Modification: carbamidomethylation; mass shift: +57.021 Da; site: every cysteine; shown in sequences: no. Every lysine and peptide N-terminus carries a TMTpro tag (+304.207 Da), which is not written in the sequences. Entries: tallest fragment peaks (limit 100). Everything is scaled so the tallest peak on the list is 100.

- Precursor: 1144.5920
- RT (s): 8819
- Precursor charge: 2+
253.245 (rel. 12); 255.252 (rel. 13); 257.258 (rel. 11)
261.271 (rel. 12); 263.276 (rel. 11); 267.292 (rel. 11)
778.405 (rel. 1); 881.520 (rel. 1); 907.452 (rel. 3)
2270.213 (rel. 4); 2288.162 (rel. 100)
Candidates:
1) DNMLEPSANMPWFK, tentative, 60%
Neutral mass: 2287.169 Da
Peak assignments:
m/z 2288.162: p+
m/z 907.452: b5+
m/z 881.520: y4+
m/z 778.405: b4+

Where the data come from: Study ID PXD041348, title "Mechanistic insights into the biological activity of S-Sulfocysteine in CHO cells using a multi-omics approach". Taxonomy: Cricetulus griseus. Sample details: run type: fraction series; strain: CHO-K1 GS; material: cells; extract: tryptic peptides, high pH reversed-phase fraction; fraction: fraction 3. Proteolytic enzyme: trypsin. Instrument of acquisition: timsTOF Pro.